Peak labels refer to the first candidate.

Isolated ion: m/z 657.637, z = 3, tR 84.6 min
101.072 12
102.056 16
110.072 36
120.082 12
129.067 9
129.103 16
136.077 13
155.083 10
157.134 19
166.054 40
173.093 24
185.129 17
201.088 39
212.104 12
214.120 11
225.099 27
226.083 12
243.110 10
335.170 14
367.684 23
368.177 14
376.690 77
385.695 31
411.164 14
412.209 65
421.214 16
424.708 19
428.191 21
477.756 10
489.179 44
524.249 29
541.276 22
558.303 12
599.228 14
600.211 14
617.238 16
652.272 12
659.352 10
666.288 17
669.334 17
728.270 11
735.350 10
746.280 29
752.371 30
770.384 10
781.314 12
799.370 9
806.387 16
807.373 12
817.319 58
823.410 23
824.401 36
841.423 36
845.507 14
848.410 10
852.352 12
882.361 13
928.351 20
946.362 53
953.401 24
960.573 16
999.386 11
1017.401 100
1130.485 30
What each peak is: 166.054 is y(1) +M[Oxidation]; 489.179 is y(4) +HGE; 617.238 is y(5) +Q; 746.280 is y(6) +E; 817.319 is y(7) +A; 946.362 is y(8) +E; 1017.401 is y(9) +A; 1130.485 is y(10) +I; 243.110 is b(2) +QN; 428.191 is b(4) +AN; 541.276 is b(5) +L; 669.334 is b(6) +Q; 770.384 is b(7) +T; 841.423 is b(8) +A; 599.228 is y(5)-H2O; 600.211 is y(5)-NH3; 728.270 is y(6)-H2O; 882.361 is y(8)-CH4SO; 928.351 is y(8)-H2O; 953.401 is y(9)-CH4SO; 999.386 is y(9)-H2O; 225.099 is b(2)-H2O; 226.083 is b(2)-NH3; 411.164 is b(4)-NH3; 524.249 is b(5)-NH3; 752.371 is b(7)-H2O; 823.410 is b(8)-H2O; 824.401 is b(8)-NH3; 101.072 is a(1); 155.083 is int TA-H2O; 157.134 is int AI-CO; 173.093 is int TA; 185.129 is int AI; 201.088 is int AE; 102.056 is immonium E; 110.072 is immonium H
Proposed peptide: QNANLQTAIAEAEQHGEM[Oxidation]
Confidence: 0.99
Not ruled out: none found
Modifications: oxidation on M18 | Monoisotopic mass: 1969.8800 Da | Explained intensity: 65% | Backbone bonds with an ion: 13 of 17 | Precursor neutral mass: 1969.889 Da | Order not shown by the fragments: Q1-N2, A3-N4, H15-E17

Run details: Species: Homo sapiens. Sample details: material: saliva; clinical group: healthy; fraction: 1. Acquired with HCD fragmentation.